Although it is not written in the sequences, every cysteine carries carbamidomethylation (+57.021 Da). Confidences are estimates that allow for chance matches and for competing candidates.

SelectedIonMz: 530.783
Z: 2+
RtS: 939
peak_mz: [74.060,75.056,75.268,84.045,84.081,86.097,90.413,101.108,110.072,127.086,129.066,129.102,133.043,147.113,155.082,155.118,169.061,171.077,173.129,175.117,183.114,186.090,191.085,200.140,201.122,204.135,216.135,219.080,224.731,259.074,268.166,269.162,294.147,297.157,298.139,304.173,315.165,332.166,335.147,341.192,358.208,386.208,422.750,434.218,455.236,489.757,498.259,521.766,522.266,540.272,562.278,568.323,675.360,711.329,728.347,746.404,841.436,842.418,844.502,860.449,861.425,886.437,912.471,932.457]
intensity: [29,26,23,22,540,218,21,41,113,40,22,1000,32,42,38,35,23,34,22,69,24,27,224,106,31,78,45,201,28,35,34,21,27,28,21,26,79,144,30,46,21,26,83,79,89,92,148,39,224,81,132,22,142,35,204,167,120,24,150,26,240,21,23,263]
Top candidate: KADALQVCR
Chance of being right: 0.99
Modified residues: only the fixed ones | Formula: C43H77N15O14S | Calculated monoisotopic mass: 1059.5495 Da | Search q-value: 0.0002 | From protein: Neurochondrin-like protein (PSYICH_LOCUS10951, A0A9P0GHT7) | Position in protein: 708-716 | Taxon: Psylliodes chrysocephalus
Interpreted peaks: Imm-K-NH3 (84.081), y_8+ (932.457), y_7+ (861.425), parent-NH3++ (522.266), Imm-L/I (86.097), y_6+ (746.404), y_5+ (675.360), y_4+ (562.278), b_2+ (200.140), y_3+ (434.218), b_3+ (315.165), y_1+ (175.117), a_1+ (101.108), Imm-C(cam) (133.043), y_2+ (335.147), b_3-H2O+ (297.157), b_4+ (386.208), b_2-NH3+ (183.114), Imm-Q-NH3 (84.045), b_3-NH3+ (298.139), b_8+ (886.437), a_4+ (358.208)
Probable second peptide in the scan: M(+15.99)AICINHGK, 2+, precursor 530.26. Ions: y_1+ (147.113), y_2+ (204.135), b_2+ (219.080), b_3+ (332.166), y_3+ (341.192), y_4+ (455.236), y_5+ (568.323), y_6+ (728.347), y_7+ (841.436), y_8+ (912.471)

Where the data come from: The sample under study is from Psylliodes chrysocephalus. Sample conditions: material: whole body, adult females (pool of 4). Digestion was done with trypsin. Spectra were recorded on Q Exactive using HCD fragmentation.